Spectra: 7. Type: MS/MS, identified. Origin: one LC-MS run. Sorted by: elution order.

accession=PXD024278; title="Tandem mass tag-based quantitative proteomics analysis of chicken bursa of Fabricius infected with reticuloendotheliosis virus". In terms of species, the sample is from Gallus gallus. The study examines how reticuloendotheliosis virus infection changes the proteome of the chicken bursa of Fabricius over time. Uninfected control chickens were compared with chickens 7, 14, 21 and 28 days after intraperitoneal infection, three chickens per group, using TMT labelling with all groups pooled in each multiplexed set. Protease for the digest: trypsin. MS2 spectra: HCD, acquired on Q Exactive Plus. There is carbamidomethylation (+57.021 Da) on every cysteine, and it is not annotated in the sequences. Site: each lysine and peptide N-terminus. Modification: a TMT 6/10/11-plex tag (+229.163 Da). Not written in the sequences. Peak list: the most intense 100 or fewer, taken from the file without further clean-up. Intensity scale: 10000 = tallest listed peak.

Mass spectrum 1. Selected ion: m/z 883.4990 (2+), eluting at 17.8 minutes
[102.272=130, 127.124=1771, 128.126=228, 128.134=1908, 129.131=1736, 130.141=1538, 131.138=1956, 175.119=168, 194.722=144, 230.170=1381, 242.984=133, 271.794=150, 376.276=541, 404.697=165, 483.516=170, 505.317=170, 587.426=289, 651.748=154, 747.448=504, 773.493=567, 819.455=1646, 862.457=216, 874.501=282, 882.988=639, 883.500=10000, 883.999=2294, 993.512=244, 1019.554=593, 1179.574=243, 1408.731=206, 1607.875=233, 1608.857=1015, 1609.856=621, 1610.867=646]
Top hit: KADMDELEK
Confidence in the match: very strong
Chemical formula: C68[13C]12H135N14[15N]3O24S | Calculated monoisotopic mass: 1764.9900 Da | Residues whose order the peaks leave open: A2-D3, M4-D5, E6-L7
Assignments: reporter at 127.124, reporter at 128.126, reporter at 128.134, reporter at 129.131, reporter at 130.141, reporter at 131.138, intact tag at 230.170, y1 at 376.276, y2 at 505.317, b1 at 587.426, y4 at 747.448, b3 at 773.493, parent-H2O++ at 874.501, parent++ at 883.500, parent++ isotope at 883.999, y6 at 993.512, b5 at 1019.554, y8 at 1179.574

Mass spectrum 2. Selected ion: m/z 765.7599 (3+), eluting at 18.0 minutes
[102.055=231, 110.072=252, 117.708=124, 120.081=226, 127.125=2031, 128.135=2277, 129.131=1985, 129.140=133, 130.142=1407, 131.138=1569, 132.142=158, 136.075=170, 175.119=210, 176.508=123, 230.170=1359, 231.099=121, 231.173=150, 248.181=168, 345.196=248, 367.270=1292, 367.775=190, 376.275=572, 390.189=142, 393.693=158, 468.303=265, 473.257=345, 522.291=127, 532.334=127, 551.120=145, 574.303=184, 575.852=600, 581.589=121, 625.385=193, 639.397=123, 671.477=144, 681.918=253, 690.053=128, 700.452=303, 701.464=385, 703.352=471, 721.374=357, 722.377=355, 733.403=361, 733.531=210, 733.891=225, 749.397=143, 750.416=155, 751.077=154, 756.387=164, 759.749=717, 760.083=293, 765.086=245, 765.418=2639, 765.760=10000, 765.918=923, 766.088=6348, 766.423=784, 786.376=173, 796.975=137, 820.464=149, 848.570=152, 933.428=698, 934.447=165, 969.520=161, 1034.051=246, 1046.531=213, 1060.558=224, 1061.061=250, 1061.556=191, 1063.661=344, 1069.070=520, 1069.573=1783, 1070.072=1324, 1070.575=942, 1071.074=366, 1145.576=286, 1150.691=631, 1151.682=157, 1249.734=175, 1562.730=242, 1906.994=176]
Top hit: DGATETELVSGASDKK
Confidence in the match: very strong
Chemical formula: C89[13C]12H170N21[15N]3O35 | Calculated monoisotopic mass: 2294.2574 Da | Residues whose order the peaks leave open: G2-A3, T6-E7, G11-A12
Assignments: immonium E at 102.055, reporter at 127.125, reporter at 128.135, reporter at 129.131, reporter at 129.140, reporter at 130.142, reporter at 131.138, reporter isotope at 132.142, intact tag at 230.170, int. TE at 231.099, intact tag isotope at 231.173, b1 at 345.196, y2++ at 367.270, y1 at 376.275, y4++ at 468.303, b3 at 473.257, y6++ at 532.334, b4 at 574.303, y7++ at 575.852, y8++ at 625.385, y9++ at 681.918, b5 at 703.352, y2 at 733.531, parent-H2O+++ at 759.749, parent-H2O+++ isotope at 760.083, parent+++ at 765.760, parent+++ isotope at 766.088, parent+++ 2nd isotope at 766.423, b6-H2O at 786.376, y11++ at 796.975, y3 at 848.570, b7 at 933.428, b8 at 1046.531, y6 at 1063.661, b9 at 1145.576, y7 at 1150.691, y8 at 1249.734, b14 at 1562.730

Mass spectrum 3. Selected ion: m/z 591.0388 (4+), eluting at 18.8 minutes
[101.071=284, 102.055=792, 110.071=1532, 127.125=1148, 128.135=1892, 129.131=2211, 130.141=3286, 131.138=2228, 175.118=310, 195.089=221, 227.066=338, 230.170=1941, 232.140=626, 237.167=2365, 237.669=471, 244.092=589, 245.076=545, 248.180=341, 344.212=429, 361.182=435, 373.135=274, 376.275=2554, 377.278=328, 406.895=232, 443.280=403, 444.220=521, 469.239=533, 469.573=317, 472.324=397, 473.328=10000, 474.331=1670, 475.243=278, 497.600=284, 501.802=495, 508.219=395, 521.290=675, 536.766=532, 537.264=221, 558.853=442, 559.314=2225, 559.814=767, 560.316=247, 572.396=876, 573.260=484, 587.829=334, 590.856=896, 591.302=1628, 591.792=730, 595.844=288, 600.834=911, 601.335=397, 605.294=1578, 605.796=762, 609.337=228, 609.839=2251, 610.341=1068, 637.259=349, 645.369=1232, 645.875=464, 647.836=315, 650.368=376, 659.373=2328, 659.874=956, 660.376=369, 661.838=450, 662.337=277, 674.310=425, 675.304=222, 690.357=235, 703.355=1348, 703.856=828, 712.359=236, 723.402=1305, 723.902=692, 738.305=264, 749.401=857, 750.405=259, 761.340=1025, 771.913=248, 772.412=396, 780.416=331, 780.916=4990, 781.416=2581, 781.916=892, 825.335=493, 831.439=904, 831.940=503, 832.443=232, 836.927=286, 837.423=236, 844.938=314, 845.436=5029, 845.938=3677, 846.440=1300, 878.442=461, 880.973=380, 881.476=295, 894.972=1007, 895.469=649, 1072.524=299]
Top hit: FSGIDEHGHLTISTEM(+15.99)EGR
Confidence in the match: very strong
Chemical formula: C97[13C]4H158N27[15N]O35S | Calculated monoisotopic mass: 2360.1270 Da | Residues whose order the peaks leave open: F1-G3, I4-D5, H7-G8
Assignments: immonium E at 102.055, immonium H at 110.071, reporter at 127.125, reporter at 128.135, reporter at 129.131, reporter at 130.141, reporter at 131.138, y1 at 175.118, intact tag at 230.170, y2 at 232.140, y3 at 361.182, y4-CH4SO at 444.220, b11+++ at 475.243, y4 at 508.219, b3 at 521.290, b8++ at 536.766, b8++ isotope at 537.264, y5-CH4SO at 573.260, b9++ at 605.294, b9++ isotope at 605.796, y5 at 637.259, b10++ at 661.838, b10++ isotope at 662.337, y6-CH4SO at 674.310, b11-H2O++ at 703.355, b11-H2O++ isotope at 703.856, b11++ at 712.359, y6 at 738.305, b5 at 749.401, b5 isotope at 750.405, y7-CH4SO at 761.340, y7 at 825.335, b6 at 878.442, b8 at 1072.524

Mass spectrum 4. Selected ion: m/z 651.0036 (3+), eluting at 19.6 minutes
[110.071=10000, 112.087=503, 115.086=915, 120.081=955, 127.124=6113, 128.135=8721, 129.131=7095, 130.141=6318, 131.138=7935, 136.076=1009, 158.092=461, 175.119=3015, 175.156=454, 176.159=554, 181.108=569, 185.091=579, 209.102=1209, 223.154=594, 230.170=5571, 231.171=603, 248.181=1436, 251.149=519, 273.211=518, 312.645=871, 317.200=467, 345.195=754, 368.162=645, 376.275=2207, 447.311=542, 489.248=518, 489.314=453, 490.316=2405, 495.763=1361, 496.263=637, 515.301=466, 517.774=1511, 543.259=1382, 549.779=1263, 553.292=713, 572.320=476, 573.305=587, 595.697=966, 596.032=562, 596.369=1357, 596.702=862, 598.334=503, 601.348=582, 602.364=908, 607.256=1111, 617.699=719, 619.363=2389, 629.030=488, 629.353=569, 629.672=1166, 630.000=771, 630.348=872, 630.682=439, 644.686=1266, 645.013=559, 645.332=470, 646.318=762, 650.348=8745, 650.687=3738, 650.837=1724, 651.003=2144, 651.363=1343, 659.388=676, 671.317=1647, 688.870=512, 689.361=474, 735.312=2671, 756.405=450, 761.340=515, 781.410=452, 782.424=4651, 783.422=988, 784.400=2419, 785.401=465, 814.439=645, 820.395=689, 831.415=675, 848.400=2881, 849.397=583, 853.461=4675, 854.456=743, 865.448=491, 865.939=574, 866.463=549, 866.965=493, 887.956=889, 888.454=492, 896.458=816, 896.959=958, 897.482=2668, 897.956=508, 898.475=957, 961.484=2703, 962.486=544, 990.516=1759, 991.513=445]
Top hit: DM(+15.99)DQILHAYENK
Confidence in the match: very strong
Chemical formula: C79[13C]8H137N19[15N]2O27S | Calculated monoisotopic mass: 1949.9923 Da | Residues whose order the peaks leave open: M2-D3
Assignments: immonium H at 110.071, reporter at 127.124, reporter at 128.135, reporter at 129.131, reporter at 130.141, reporter at 131.138, immonium Y at 136.076, int. HA-CO at 181.108, int. HA at 209.102, int. LH-CO at 223.154, intact tag at 230.170, intact tag isotope at 231.171, int. LH at 251.149, a1 at 317.200, b1 at 345.195, y1 at 376.275, y2 at 490.316, y6++ at 495.763, y6++ isotope at 496.263, b3-CH4SO at 543.259, b7++ at 549.779, y3-H2O at 601.348, b3 at 607.256, y3 at 619.363, parent-CH4SO+++ at 629.672, parent-NH3+++ at 645.332, parent+++ at 651.003, b4-CH4SO at 671.317, b4 at 735.312, y4 at 782.424, y4 isotope at 783.422, b5-CH4SO at 784.400, b5-CH4SO isotope at 785.401, b5 at 848.400, b5 isotope at 849.397, y5 at 853.461, b6-CH4SO at 897.482, b6 at 961.484, b6 isotope at 962.486, y6 at 990.516, y6 isotope at 991.513

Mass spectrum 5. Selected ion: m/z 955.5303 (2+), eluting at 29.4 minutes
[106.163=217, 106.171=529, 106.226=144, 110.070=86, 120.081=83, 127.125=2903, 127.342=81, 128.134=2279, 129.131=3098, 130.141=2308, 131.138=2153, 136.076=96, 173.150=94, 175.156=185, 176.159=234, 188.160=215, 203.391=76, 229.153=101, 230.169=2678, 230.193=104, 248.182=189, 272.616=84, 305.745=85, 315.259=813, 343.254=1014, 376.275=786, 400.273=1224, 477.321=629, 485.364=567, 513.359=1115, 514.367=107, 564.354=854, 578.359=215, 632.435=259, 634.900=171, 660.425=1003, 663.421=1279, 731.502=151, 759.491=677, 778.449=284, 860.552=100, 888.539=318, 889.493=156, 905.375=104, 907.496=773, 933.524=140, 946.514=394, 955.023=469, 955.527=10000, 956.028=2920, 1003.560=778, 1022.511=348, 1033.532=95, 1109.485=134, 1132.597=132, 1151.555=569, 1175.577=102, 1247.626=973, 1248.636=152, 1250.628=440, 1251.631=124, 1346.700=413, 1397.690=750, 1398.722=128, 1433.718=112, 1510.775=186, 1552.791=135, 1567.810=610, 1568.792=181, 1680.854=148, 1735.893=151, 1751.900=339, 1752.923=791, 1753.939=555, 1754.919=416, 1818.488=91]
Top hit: IGIFVEDEDVSTK
Confidence in the match: very strong
Chemical formula: C80[13C]8H142N16[15N]2O28 | Calculated monoisotopic mass: 1909.0450 Da | Residues whose order the peaks leave open: none
Assignments: immonium F at 120.081, reporter at 127.125, reporter at 128.134, reporter at 129.131, reporter at 130.141, reporter at 131.138, intact tag at 230.169, a1 at 315.259, b1 at 343.254, y1 at 376.275, b2 at 400.273, y2 at 477.321, a3 at 485.364, b3 at 513.359, b3 isotope at 514.367, y3 at 564.354, b4 at 660.425, y4 at 663.421, a5 at 731.502, b5 at 759.491, y5 at 778.449, b6 at 888.539, y6-H2O at 889.493, y6 at 907.496, parent-H2O++ at 946.514, parent++ at 955.527, parent++ isotope at 956.028, b7 at 1003.560, y7 at 1022.511, b8 at 1132.597, y8 at 1151.555, b9 at 1247.626, b9 isotope at 1248.636, y9 at 1250.628, y9 isotope at 1251.631, b10 at 1346.700, y10 at 1397.690, b11 at 1433.718, y11 at 1510.775, y12 at 1567.810

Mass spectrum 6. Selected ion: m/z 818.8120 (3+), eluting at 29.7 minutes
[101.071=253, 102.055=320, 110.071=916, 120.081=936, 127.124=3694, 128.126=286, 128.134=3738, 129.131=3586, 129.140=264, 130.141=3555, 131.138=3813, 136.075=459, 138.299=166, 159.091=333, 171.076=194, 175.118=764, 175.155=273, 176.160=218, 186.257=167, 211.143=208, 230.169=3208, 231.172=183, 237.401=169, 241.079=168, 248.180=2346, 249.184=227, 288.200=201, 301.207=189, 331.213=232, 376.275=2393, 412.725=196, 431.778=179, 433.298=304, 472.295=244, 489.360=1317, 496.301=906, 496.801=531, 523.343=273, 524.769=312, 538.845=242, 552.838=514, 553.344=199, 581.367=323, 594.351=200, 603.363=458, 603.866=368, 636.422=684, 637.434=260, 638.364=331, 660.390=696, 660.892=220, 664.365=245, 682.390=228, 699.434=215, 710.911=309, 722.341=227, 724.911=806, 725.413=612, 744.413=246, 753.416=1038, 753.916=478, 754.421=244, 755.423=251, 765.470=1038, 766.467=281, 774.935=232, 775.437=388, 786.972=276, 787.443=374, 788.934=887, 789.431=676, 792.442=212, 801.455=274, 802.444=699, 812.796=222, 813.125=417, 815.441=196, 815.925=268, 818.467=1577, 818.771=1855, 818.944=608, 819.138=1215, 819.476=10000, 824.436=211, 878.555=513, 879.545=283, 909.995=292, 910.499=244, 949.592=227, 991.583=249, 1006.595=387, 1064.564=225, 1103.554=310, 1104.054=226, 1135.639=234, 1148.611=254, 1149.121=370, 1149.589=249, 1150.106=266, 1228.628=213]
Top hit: KFQELTNEGAIEFLK
Confidence in the match: very strong
Chemical formula: C105[13C]12H187N22[15N]3O31 | Calculated monoisotopic mass: 2453.4138 Da | Residues whose order the peaks leave open: K1-Q3
Assignments: immonium Q at 101.071, immonium E at 102.055, immonium F at 120.081, reporter at 127.124, reporter at 128.126, reporter at 128.134, reporter at 129.131, reporter at 129.140, reporter at 130.141, reporter at 131.138, intact tag at 230.169, intact tag isotope at 231.172, y1 at 376.275, b3++ at 431.778, y2 at 489.360, b4++ at 496.301, b4++ isotope at 496.801, b5++ at 552.838, b5++ isotope at 553.344, b6-H2O++ at 594.351, b6++ at 603.363, b6++ isotope at 603.866, y3 at 636.422, b7++ at 660.390, b7++ isotope at 660.892, b8++ at 724.911, b8++ isotope at 725.413, b9-H2O++ at 744.413, b9++ at 753.416, b9++ isotope at 753.916, b9++ 2nd isotope at 754.421, y4 at 765.470, y4 isotope at 766.467, b10++ at 788.934, b10++ isotope at 789.431, parent-H2O+++ at 812.796, parent-NH3+++ at 813.125, y5 at 878.555, b12++ at 909.995, b12++ isotope at 910.499, y6 at 949.592, b4 at 991.583, y7 at 1006.595, y8 at 1135.639

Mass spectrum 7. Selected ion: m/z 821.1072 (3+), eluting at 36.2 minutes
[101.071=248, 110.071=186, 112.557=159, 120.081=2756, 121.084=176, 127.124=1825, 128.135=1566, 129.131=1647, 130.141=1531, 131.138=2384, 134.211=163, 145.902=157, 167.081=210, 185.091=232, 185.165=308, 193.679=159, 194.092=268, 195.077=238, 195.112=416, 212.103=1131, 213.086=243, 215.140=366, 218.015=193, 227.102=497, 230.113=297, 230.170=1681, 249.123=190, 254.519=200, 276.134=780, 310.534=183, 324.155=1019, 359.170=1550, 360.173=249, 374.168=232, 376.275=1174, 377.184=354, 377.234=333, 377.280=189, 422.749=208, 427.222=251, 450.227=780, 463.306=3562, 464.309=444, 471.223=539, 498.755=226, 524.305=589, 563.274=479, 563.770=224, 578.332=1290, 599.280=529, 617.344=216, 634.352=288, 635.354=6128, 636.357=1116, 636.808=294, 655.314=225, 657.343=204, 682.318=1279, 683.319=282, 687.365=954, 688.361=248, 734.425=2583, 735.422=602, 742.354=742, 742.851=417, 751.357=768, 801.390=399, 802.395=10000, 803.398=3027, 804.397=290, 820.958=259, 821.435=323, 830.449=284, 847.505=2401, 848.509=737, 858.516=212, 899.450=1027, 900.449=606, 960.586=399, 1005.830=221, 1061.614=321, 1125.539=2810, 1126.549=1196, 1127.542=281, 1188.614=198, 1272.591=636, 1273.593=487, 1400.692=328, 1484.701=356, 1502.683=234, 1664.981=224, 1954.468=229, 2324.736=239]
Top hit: FFYDPPEFQTILVGDSK
Confidence in the match: very strong
Chemical formula: C112[13C]8H175N21[15N]2O32 | Calculated monoisotopic mass: 2460.2983 Da | Residues whose order the peaks leave open: P6-E7, F8-T10
Assignments: immonium Q at 101.071, immonium F at 120.081, immonium F isotope at 121.084, reporter at 127.124, reporter at 128.135, reporter at 129.131, reporter at 130.141, reporter at 131.138, int. DP-CO at 185.091, int. PP at 195.112, int. QT-H2O at 212.103, int. DP at 213.086, int. TI at 215.140, int. PE at 227.102, int. QT at 230.113, intact tag at 230.170, int. FQ at 276.134, int. PPE at 324.155, int. PEF at 374.168, y1 at 376.275, b1 at 377.234, y1 isotope at 377.280, y2 at 463.306, y2 isotope at 464.309, int. PPEF at 471.223, b2 at 524.305, y3 at 578.332, int. PPEFQ at 599.280, y4-H2O at 617.344, y4 at 635.354, y4 isotope at 636.357, b3 at 687.365, y5 at 734.425, y5 isotope at 735.422, b4 at 802.395, b4 isotope at 803.398, b4 2nd isotope at 804.397, y13++ at 830.449, y6 at 847.505, y6 isotope at 848.509, b5 at 899.450, b5 isotope at 900.449, y7 at 960.586, b7 at 1125.539, b7 isotope at 1126.549, b10-NH3 at 1484.701